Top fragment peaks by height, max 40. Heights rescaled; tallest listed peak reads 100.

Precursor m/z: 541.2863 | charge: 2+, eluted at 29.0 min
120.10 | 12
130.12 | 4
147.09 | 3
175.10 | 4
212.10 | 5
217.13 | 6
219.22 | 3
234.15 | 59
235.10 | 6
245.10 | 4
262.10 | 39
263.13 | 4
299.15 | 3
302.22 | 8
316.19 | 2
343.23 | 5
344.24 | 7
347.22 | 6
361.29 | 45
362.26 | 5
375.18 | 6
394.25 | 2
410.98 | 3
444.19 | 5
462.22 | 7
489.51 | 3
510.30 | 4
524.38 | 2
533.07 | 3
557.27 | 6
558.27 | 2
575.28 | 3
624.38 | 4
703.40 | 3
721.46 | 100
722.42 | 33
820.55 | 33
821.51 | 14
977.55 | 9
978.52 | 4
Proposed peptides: {"NFVPNYSIK": "85%", "NFVPNYISK": "10%"}
These differ by one swap of neighbours.
PTMs: none | Elemental formula: C51H76N12O14 | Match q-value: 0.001 | Taxon: Ruminiclostridium cellulolyticum | Measured neutral mass: 1080.558 Da | Residues the ladder does not order: N1-F2, S7-I8
Peak assignments (first sequence): 721.46 [y(6)+], 234.15 [a(2)+], 361.29 [b(3)+ or y(6)++], 262.10 [b(2)+], 722.42 [y(6)+ M+1], 820.55 [y(7)+], 821.51 [y(7)+ M+1], 120.10 [imm F], 344.24 [b(3)-NH3+], 347.22 [y(3)+], 343.23 [b(3)-H2O+], 510.30 [y(4)+], 130.12 [y(1)-NH3+], 245.10 [b(2)-NH3+], 624.38 [y(5)+], 703.40 [y(6)-H2O+], 147.09 [y(1)+]

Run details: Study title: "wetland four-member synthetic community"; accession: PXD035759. Sample conditions: organism: Ruminiclostridium cellulolyticum + Desulfovibrio vulgaris + Methanospirillum hungatei + Methanosaeta concilii; strain: H10 + Hildenborough + JF-1 + GP6; material: cells (quad-culture cell pellet); medium: modified VM medium with 10 g/L cellulose. Proteolysis was carried out with trypsin. The fragmentation method was HCD, and the measurements were made on LTQ Orbitrap Elite. MS2 resolution: low (0.5 m/z tolerance).